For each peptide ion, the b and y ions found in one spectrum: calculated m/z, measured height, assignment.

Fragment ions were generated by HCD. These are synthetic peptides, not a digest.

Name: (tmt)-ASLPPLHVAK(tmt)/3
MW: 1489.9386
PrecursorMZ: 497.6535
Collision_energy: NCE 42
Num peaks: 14
301.207 60 b1
342.224 40 y4(2+)
376.276 250 y1
388.239 290 b2
447.313 529 y2
495.819 30 y7(2+)
501.323 999 b3
546.381 340 y3
598.376 90 b4
683.440 90 y4
695.429 20 b5
796.524 20 y5
808.513 130 b6
893.577 10 y6

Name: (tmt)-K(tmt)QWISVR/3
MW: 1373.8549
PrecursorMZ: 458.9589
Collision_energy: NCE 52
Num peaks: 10
175.119 999 y1
274.187 120 y2
294.218 240 b1(2+)
358.247 460 b2(2+)
361.219 160 y3
451.287 120 b3(2+)
474.303 90 y4
587.428 50 b1
660.383 60 y5
788.441 30 y6

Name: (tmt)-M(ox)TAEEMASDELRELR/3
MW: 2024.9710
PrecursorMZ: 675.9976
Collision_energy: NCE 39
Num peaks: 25
175.119 669 y1
287.177 30 y4(2+)
288.203 999 y2
343.719 519 y5(2+)
377.206 50 b1
408.240 759 y6(2+)
417.246 130 y3
465.754 70 y7(2+)
478.253 50 b2
509.270 30 y8(2+)
544.788 50 y9(2+)
549.290 60 b3
573.347 20 y4
610.309 210 y10(2+)
674.830 130 y11(2+)
678.333 100 b4
686.431 60 y5
739.351 50 y12(2+)
774.870 569 y13(2+)
807.376 170 b5
815.473 100 y6
825.394 160 y14(2+)
869.895 20 b13(2+)
938.416 30 b6
1017.532 30 y8

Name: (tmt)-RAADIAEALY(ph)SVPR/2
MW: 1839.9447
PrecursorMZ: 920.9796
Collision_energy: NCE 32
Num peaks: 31
175.119 190 y1
272.172 609 y2
371.240 60 y3
386.271 240 b1
457.308 60 b2
458.272 80 y4
514.290 50 b8(2+)
528.346 90 b3
570.832 40 b9(2+)
643.372 999 b4
692.347 100 b10(2+)
692.829 30 y12(2+)
701.302 80 y5
735.863 100 b11(2+)
756.457 100 b5
785.397 50 b12(2+)
814.386 50 y6
827.494 80 b6
833.924 60 b13(2+)
885.423 280 y7
956.536 210 b7
1014.466 70 y8
1027.573 40 b8
1085.503 100 y9
1140.657 60 b9
1198.587 529 y10
1313.614 60 y11
1384.651 50 y12
1455.688 150 y13
1470.719 30 b11
1569.788 150 b12

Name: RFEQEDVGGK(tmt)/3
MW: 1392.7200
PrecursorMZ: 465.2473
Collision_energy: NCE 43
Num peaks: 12
188.642 20 y1(2+)
217.152 40 y2(2+)
304.177 180 b2
376.276 290 y1
433.219 320 b3
433.297 290 y2
490.319 999 y3
561.278 180 b4
589.387 60 y4
690.321 110 b5
704.414 20 y5
805.348 509 b6

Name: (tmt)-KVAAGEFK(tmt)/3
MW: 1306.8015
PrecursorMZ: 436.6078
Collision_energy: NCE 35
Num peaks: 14
229.170 30 b2(2+)
262.176 40 y2(2+)
264.689 20 b3(2+)
376.276 999 y1
457.334 559 b2
523.344 799 y2
528.371 549 b3
599.408 110 b4
652.387 120 y3
656.429 120 b5
709.408 280 y4
780.445 80 y5
785.472 60 b6
851.482 20 y6